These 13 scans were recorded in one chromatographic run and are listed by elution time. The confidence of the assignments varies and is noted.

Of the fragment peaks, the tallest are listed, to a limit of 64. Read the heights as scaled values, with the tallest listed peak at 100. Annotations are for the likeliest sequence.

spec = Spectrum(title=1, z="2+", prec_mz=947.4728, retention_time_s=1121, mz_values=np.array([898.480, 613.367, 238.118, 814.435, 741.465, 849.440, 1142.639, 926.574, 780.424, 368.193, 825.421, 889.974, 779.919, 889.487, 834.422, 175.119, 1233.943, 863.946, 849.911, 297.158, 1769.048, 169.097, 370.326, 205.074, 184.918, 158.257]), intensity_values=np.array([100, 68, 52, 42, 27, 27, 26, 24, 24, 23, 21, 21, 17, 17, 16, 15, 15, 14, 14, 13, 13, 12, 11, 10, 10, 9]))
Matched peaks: 613.367: y6+, 741.465: y7+ +K, 926.574: y9+ +GK, 1142.639: y11+ +SE, 779.919: y15++, 169.097: b2+ +AP, 814.435: y16-H3PO4++, 238.118: b3-H3PO4+, 825.421: b17-H3PO4++, 898.480: precursor-H3PO4++, 368.193: internal PAQA, 780.424: y15++ M+1
Ranking:
  APS(+79.97)LTSDSEGKKPAQAVK: 0.75
  APSLTS(+79.97)DSEGKKPAQAVK: 0.10
Positional isomers that this scan does not fully resolve.

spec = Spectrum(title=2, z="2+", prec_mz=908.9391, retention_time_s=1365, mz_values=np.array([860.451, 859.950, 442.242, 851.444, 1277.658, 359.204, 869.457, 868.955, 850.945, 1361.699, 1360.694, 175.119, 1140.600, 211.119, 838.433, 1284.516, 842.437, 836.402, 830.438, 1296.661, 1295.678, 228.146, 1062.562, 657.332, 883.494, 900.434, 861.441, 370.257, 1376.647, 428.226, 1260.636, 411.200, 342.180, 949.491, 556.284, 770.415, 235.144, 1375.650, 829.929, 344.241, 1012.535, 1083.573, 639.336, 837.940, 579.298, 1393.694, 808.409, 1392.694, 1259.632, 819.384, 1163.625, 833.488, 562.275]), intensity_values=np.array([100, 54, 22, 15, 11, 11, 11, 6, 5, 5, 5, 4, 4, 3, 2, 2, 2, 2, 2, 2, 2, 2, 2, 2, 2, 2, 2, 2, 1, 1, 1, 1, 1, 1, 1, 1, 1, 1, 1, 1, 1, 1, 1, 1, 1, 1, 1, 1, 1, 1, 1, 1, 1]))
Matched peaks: 175.119: y1+ +R, 359.204: y3+ +PS, 1375.650: y12+, 228.146: b2+ +AR, 442.242: b4+ +VD, 579.298: b5+ +H, 836.402: b8+ +GAE, 949.491: b9+ +I, 1062.562: b10+ +I, 1163.625: b11+ +T, 342.180: y3-NH3+, 428.226: y4-H3PO4+, 556.284: y5-H3PO4+, 657.332: y6-H3PO4+, 770.415: y7-H3PO4+, 883.494: y8-H3PO4+, 1012.535: y9-H3PO4+, 1083.573: y10-H3PO4+, 1140.600: y11-H3PO4+, 1277.658: y12-H3PO4+, 639.336: y12-H3PO4++, 1392.694: y13-H3PO4+, 211.119: b2-NH3+, 562.275: b5-NH3+, 819.384: b8-NH3+, 1360.694: b13-H3PO4+, 808.409: a8+, 859.950: precursor-H3PO4++, 900.434: precursor-NH3++, 860.451: precursor-H3PO4++ M+1, 1361.699: b13-H3PO4+ M+1, 1376.647: y12+ M+1, 1393.694: y13-H3PO4+ M+1
Ranking:
  ARVDHGAEIITQS(+79.97)PSR: 0.99
Molecular formula: C72H122N25O28P | Intensity explained: 80%

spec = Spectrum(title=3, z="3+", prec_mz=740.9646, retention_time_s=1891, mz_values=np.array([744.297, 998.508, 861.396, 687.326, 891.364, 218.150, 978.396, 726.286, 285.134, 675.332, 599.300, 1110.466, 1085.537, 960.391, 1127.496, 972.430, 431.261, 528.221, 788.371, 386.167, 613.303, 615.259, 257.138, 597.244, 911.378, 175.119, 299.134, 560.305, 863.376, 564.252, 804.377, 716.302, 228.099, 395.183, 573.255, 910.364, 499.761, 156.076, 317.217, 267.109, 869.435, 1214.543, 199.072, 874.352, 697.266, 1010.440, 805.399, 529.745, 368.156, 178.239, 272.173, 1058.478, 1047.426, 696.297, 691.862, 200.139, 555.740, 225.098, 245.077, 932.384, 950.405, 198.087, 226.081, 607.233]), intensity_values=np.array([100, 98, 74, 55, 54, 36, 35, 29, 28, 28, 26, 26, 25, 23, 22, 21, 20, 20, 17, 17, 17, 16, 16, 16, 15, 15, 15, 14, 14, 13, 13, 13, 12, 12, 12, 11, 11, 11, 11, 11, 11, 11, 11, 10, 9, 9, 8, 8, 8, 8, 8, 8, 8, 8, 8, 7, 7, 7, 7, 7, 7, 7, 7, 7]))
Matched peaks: 218.150: y2+ +AK, 317.217: y3+ +V, 431.261: y4+ +N, 560.305: y5+ +E, 675.332: y6+ +D, 804.377: y7+ +E, 861.396: y8+ +G, 285.134: b2+ +HF, 528.221: b4+ +QD, 615.259: b5+ +S, 744.297: b6+ +E, 891.364: b7+ +F, 978.396: b8+ +S, 200.139: y2-H2O+, 972.430: y9-NH3+, 1058.478: y10-H3PO4+, 529.745: y10-H3PO4++, 573.255: y11-H3PO4++, 395.183: b3-H2O+, 597.244: b5-H2O+, 726.286: b6-H2O+, 960.391: b8-H2O+, 1047.426: b9-H2O+, 257.138: a2+, 716.302: a6+, 950.405: a8+, 245.077: internal ED
Ranking:
  HFQDSEFSSS(+79.97)QGEDENVAK: 0.90
  HFQDSEFSS(+79.97)SQGEDENVAK: 0.05
Positional isomers that this scan does not fully resolve.
Molecular formula: C89H130N25O40P | Intensity explained: 52%

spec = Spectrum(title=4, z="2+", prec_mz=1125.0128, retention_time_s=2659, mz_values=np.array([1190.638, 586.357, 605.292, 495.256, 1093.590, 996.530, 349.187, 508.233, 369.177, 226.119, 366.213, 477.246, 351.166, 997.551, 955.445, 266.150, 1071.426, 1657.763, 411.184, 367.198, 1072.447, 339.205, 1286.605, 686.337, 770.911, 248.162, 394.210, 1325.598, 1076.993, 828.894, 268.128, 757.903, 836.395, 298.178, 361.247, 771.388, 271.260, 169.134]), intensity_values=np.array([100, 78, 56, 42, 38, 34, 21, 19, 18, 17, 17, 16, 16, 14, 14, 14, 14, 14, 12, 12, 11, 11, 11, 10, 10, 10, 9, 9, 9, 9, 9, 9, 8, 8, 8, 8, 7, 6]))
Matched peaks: 248.162: y2+ +TK, 361.247: y3+ +L, 586.357: y5+ +PQ, 996.530: y9+, 1093.590: y10+ +P, 1190.638: y11+ +P, 686.337: y12++ +T(+79.97), 828.894: y15++ +PST, 394.210: b5-H2O+, 495.256: b6-H3PO4+, 226.119: internal PQ, 339.205: internal PQL, 605.292: internal PPPPTD
Ranking:
  GASPVT(+79.97)PSTT(+79.97)PPPPTDPQLTK: 0.30
  GAS(+79.97)PVTPSTT(+79.97)PPPPTDPQLTK: 0.20
  GAS(+79.97)PVTPS(+79.97)TTPPPPTDPQLTK: 0.10
  GASPVT(+79.97)PS(+79.97)TTPPPPTDPQLTK: 0.10
Positional isomers that this scan does not fully resolve.

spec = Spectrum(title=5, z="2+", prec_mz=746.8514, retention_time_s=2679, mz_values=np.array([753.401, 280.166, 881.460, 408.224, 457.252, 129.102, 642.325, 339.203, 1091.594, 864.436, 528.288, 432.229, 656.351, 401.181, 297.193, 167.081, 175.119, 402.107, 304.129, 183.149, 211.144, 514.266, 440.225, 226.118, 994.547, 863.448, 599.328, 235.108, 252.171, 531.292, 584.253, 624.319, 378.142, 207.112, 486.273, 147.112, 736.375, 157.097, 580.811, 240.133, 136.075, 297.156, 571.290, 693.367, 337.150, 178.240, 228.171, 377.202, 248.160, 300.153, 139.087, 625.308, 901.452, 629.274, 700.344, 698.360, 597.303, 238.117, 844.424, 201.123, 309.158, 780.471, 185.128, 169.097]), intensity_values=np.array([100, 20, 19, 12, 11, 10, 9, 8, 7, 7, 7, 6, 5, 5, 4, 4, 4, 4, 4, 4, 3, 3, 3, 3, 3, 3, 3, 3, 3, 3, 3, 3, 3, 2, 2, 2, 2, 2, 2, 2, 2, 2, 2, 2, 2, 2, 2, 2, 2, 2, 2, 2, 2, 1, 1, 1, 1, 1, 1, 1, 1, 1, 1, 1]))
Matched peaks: 175.119: y1+ +R, 457.252: y4+ +PQG, 528.288: y5+ +A, 599.328: y6+ +A, 656.351: y7+ +G, 753.401: y8+ +P, 377.202: y8++, 881.460: y9+ +Q, 994.547: y10+ +L, 1091.594: y11+ +P, 235.108: b2+ +SF, 402.107: b3+ +S(+79.97), 440.225: y4-NH3+, 736.375: y8-NH3+, 864.436: y9-NH3+, 580.811: y12-H3PO4++, 304.129: b3-H3PO4+, 401.181: b4-H3PO4+, 514.266: b5-H3PO4+, 642.325: b6-H3PO4+, 207.112: a2+, 169.097: internal AP, 183.149: internal PL-CO, 211.144: internal PL, 226.118: internal QP, 240.133: internal AAP, 297.156: internal APQ, 339.203: internal PLQ, 378.142: internal S(+79.97)PL
Ranking:
  SFS(+79.97)PLQPGAAPQGR: 0.99
Molecular formula: C62H98N19O22P | Intensity explained: 68%

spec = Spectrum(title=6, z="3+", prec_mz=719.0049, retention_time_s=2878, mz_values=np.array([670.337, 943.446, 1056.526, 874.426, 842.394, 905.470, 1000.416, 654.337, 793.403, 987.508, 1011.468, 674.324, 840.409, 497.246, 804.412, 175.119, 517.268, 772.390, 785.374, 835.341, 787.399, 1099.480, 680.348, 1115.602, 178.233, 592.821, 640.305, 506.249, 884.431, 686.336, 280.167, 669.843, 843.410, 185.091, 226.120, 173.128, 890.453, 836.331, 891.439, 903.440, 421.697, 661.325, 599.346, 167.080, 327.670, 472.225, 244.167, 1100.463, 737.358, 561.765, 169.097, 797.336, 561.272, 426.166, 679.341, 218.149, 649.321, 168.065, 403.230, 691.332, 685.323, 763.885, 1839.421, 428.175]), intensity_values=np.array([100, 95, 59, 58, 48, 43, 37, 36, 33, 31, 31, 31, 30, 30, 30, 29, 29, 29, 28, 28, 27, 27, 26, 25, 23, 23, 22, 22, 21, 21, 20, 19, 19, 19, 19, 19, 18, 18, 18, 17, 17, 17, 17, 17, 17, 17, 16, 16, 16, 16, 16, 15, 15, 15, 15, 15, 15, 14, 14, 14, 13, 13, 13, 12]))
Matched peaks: 218.149: y2+ +AK, 403.230: y4+ +GQ, 517.268: y5+ +N, 654.337: y6+ +H, 327.670: y6++, 785.374: y7+ +M, 842.394: y8+ +G, 421.697: y8++, 943.446: y9+ +T, 472.225: y9++, 1056.526: y10+ +L, 772.390: y15++, 1000.416: b9+, 1099.480: b10+ +V, 763.885: y15-NH3++, 835.341: b8-H2O+
Ranking:
  KS(+79.97)TTNPGSFVLTGMHNGQAK: 0.55
  KSTT(+79.97)NPGSFVLTGMHNGQAK: 0.25
  KST(+79.97)TNPGSFVLTGMHNGQAK: 0.15
Positional isomers that this scan does not fully resolve.

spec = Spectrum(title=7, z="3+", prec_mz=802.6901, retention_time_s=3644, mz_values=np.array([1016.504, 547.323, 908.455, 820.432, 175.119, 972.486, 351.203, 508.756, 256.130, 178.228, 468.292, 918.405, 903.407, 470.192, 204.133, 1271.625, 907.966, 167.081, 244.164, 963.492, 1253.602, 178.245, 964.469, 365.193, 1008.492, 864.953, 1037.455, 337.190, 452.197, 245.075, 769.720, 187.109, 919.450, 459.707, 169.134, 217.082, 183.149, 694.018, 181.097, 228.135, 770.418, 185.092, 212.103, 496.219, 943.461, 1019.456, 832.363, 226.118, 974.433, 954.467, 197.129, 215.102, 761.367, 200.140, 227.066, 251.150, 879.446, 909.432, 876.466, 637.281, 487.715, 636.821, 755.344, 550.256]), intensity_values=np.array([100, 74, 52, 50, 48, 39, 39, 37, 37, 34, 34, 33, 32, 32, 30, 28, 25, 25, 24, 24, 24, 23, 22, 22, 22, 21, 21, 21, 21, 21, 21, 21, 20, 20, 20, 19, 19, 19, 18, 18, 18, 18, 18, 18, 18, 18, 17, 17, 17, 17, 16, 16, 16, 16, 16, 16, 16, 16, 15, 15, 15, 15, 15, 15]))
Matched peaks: 204.133: y2+ +GK, 351.203: y3+ +F, 547.323: y5+ +PV, 919.450: y8+ +DEQ, 1016.504: y9+ +P, 508.756: y9++, 1271.625: y12+ +PGT, 245.075: b2+ +ED, 187.109: y2-NH3+, 227.066: b2-H2O+, 1037.455: b11-H3PO4+, 217.082: a2+, 256.130: internal PGT
Ranking:
  EDS(+79.97)PLGSPGSQPGTPDEQPVFGK: 0.45
  EDSPLGS(+79.97)PGSQPGTPDEQPVFGK: 0.35
  EDSPLGSPGS(+79.97)QPGTPDEQPVFGK: 0.10
Positional isomers that this scan does not fully resolve.

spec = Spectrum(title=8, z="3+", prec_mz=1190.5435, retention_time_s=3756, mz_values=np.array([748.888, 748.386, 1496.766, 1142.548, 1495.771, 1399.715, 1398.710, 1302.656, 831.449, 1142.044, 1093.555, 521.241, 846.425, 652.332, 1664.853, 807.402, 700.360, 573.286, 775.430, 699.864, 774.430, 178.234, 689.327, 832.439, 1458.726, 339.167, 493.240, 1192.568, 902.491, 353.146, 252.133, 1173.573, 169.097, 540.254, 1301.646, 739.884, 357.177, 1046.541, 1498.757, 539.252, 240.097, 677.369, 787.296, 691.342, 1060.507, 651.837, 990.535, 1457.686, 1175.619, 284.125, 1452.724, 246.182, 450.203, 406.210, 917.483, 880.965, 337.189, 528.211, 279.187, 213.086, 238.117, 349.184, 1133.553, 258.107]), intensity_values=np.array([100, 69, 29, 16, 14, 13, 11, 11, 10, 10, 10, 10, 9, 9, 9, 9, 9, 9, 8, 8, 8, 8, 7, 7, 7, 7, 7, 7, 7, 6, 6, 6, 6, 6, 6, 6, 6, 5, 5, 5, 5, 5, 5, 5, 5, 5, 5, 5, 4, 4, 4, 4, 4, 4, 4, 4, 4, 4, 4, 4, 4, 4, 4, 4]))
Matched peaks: 677.369: y7+, 774.430: y8+ +P, 831.449: y9+ +G, 902.491: y10+ +A, 1046.541: y12+ +GS, 1301.646: y15+ +GPT, 1398.710: y16+ +P, 699.864: y16++, 1495.771: y17+ +P, 748.386: y17++, 832.439: y19++ +PA, 258.107: b2+ +EQ, 357.177: b3+ +V, 691.342: y16-NH3++, 739.884: y17-NH3++, 240.097: b2-H2O+, 339.167: b3-H2O+, 252.133: internal PPG, 284.125: internal PAD, 337.189: internal PPAA, 406.210: internal PGPPG, 700.360: y16++ M+1, 748.888: y17++ M+1, 1399.715: y16+ M+1
Ranking:
  EQVVT(+79.97)PPAASDIPADS(+79.97)PAPAPPGPTGSAGPPGPPGPR: 0.60
  EQVVT(+79.97)PPAAS(+79.97)DIPADSPAPAPPGPTGSAGPPGPPGPR: 0.20
  EQVVTPPAAS(+79.97)DIPADS(+79.97)PAPAPPGPTGSAGPPGPPGPR: 0.10
Positional isomers that this scan does not fully resolve.

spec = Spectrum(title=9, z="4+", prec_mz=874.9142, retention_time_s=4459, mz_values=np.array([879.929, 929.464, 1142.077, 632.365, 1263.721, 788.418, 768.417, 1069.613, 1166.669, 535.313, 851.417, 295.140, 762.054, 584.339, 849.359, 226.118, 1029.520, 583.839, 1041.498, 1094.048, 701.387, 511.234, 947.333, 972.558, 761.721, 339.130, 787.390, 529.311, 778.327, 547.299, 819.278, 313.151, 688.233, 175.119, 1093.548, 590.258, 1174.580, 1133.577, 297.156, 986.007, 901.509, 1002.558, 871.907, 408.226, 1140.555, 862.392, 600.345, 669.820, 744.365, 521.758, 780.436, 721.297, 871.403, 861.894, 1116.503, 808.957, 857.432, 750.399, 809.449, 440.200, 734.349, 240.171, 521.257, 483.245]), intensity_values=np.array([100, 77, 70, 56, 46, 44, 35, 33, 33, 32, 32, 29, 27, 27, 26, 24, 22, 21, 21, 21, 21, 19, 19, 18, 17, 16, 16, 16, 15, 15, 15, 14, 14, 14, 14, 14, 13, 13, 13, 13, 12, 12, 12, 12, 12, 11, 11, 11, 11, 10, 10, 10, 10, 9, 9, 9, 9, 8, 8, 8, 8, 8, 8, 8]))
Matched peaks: 175.119: y1+ +R, 1174.580: y12+, 787.390: y16++, 851.417: y18++ +GA, 879.929: y19++ +G, 929.464: y20++ +V, 986.007: y21++ +I, 1029.520: y22++ +S, 1093.548: y24++ +GA, 1142.077: y25++ +P, 761.721: y25+++, 688.233: b7+, 819.278: b8+ +M, 947.333: b10+ +GA, 339.130: b4-H3PO4+, 590.258: b7-H3PO4+, 721.297: b8-H3PO4+, 778.327: b9-H3PO4+, 849.359: b10-H3PO4+, 226.118: internal GAP, 313.151: internal PGAS, 440.200: internal PPGMG, 511.234: internal PPGMGA, 762.054: y25+++ M+1, 1094.048: y24++ M+1
Ranking:
  (-17.03)-QSGT(+79.97)PPGMGAPGIPGASIVGGAGGREPSTTSGGGQLNR: 0.60
  (-17.03)-QS(+79.97)GTPPGMGAPGIPGASIVGGAGGREPSTTSGGGQLNR: 0.25
Positional isomers that this scan does not fully resolve.

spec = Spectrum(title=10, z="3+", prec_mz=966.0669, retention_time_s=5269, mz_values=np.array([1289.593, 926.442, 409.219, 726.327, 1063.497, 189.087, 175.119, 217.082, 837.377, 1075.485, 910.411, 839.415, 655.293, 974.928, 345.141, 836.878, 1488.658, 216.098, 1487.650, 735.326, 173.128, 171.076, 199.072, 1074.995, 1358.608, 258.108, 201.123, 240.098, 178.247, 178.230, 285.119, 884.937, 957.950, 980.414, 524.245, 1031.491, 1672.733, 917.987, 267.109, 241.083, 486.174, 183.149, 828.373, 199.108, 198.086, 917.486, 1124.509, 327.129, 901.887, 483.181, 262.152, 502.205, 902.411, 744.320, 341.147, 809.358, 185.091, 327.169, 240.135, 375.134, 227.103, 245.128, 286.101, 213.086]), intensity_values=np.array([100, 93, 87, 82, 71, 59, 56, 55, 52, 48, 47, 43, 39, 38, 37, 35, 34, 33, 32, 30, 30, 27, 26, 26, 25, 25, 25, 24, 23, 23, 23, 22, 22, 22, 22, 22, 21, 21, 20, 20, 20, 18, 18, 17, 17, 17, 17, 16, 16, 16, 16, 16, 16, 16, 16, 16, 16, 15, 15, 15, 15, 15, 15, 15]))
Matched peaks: 175.119: y1+ +R, 262.152: y2+ +S, 409.219: y3+ +F, 524.245: y4+ +D, 655.293: y5+ +M, 726.327: y6+ +A, 839.415: y7+ +L, 926.442: y8+ +S, 1063.497: y9+ +H, 1289.593: y11+ +PE, 217.082: b2+ +SE, 345.141: b3+ +Q, 245.128: y2-NH3+, 1358.608: y12-H3PO4+, 1487.650: y13-H3PO4+, 1672.733: y15-H3PO4+, 836.878: y15-H3PO4++, 910.411: y16-H3PO4++, 974.928: y17-H3PO4++, 1074.995: y19-H3PO4++, 199.072: b2-H2O+, 327.129: b3-H2O+, 980.414: b18-H3PO4++, 189.087: a2+, 173.128: internal SI-CO, 198.086: internal QS-H2O, 199.108: internal PE-CO, 201.123: internal SI, 216.098: internal QS, 227.103: internal PE, 240.098: internal EQ-H2O, 258.108: internal EQ, 267.109: internal EH, 837.377: y15-H3PO4++ M+1, 1488.658: y13-H3PO4+ M+1
Ranking:
  SEQSSMSIEFGQES(+79.97)PEHSLAMDFSR: 0.99
Molecular formula: C117H179N32O48PS2 | Intensity explained: 70%

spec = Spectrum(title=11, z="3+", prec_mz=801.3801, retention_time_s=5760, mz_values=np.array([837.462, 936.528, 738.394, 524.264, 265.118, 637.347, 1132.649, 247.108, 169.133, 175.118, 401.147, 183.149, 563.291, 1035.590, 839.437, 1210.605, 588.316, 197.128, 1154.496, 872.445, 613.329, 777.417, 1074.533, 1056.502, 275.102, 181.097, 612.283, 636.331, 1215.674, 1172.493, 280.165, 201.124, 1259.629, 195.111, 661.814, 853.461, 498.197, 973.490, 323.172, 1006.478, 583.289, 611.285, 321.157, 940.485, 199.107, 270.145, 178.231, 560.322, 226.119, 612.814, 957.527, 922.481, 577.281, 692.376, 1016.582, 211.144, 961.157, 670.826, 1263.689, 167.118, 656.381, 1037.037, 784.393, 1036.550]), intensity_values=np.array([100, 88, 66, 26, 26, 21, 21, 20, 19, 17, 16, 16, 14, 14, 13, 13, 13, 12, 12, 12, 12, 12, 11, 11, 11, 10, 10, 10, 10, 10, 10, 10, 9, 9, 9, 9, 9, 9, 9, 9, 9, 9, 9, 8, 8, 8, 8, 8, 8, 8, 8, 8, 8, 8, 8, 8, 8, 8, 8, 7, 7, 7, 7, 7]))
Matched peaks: 175.118: y1+ +R, 524.264: y3+ +WY, 637.347: y4+ +L, 738.394: y5+ +T, 837.462: y6+ +V, 936.528: y7+ +V, 1035.590: y8+ +V, 1132.649: y9+ +P, 321.157: y2-NH3+, 1215.674: y10-H3PO4+, 275.102: b2-H2O+, 1172.493: b10-H3PO4+, 265.118: a2+, 169.133: internal PV-CO, 183.149: internal PL-CO, 197.128: internal PV, 201.124: internal VT, 211.144: internal PL
Ranking:
  EYGS(+79.97)PLKAYT(+79.97)PVVVTLWYR: 0.85
  EYGS(+79.97)PLKAY(+79.97)TPVVVTLWYR: 0.05
Positional isomers that this scan does not fully resolve.
Molecular formula: C108H162N24O34P2 | Intensity explained: 52%

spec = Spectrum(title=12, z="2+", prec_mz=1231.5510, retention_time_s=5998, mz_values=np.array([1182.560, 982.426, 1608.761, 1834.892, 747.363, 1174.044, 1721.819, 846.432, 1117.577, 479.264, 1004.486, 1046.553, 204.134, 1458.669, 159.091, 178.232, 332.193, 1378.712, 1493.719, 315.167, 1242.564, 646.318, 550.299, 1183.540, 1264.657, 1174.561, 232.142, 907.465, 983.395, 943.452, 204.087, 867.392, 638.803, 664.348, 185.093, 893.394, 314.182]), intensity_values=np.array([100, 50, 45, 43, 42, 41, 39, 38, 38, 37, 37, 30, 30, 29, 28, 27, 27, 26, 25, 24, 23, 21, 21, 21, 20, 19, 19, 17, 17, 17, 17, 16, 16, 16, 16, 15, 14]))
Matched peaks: 204.134: y2+ +GK, 332.193: y3+ +Q, 479.264: y4+ +F, 550.299: y5+ +A, 664.348: y6+ +N, 1004.486: y18++, 314.182: y3-H2O+, 315.167: y3-NH3+, 867.392: b9-H3PO4+, 982.426: b10-H3PO4+, 1242.564: b12-H3PO4+, 1458.669: b14-H3PO4+, 1182.560: precursor-H3PO4++
Ranking:
  SAES(+79.97)PRDAADLFTDLENAFQGK: 0.65
  S(+79.97)AESPRDAADLFTDLENAFQGK: 0.20
Positional isomers that this scan does not fully resolve.

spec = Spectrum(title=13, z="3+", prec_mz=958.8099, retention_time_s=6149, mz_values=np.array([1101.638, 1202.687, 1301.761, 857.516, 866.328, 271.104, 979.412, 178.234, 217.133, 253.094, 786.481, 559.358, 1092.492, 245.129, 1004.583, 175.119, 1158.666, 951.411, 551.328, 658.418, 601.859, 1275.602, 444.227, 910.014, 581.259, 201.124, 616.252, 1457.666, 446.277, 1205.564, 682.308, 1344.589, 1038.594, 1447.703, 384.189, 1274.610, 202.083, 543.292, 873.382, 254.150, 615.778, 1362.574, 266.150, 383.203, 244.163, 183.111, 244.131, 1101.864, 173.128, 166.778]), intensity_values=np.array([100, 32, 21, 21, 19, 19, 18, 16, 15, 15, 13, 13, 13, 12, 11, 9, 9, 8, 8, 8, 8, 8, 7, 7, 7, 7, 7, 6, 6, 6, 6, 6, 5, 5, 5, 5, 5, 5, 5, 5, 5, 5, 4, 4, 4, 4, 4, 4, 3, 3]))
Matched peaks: 175.119: y1+ +R, 446.277: y4+ +ASL, 559.358: y5+ +L, 658.418: y6+ +V, 786.481: y7+ +Q, 857.516: y8+ +A, 1004.583: y9+ +F, 1101.638: y10+ +P, 551.328: y10++, 1202.687: y11+ +T, 601.859: y11++, 1301.761: y12+ +V, 202.083: b2+ +NS, 271.104: b3-H3PO4+, 384.189: b4-H3PO4+, 1362.574: b13-H3PO4+, 173.128: internal VT-CO, 183.111: internal VT-H2O, 201.124: internal VT, 217.133: internal PF-CO, 245.129: internal PF, 444.227: internal PFAQ, 543.292: internal PFAQV
Ranking:
  NSS(+79.97)LPSEQHGDDLIVTPFAQVLASLR: 0.70
  NSSLPS(+79.97)EQHGDDLIVTPFAQVLASLR: 0.20
Positional isomers that this scan does not fully resolve.

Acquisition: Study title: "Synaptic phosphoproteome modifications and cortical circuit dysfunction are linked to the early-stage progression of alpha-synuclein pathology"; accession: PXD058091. Material from Mus musculus was analysed. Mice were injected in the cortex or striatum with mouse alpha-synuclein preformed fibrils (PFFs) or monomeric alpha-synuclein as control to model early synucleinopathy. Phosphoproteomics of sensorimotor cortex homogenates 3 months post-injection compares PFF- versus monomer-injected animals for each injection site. The sample was digested using trypsin. Spectra from Orbitrap Fusion Lumos, fragmentation method HCD.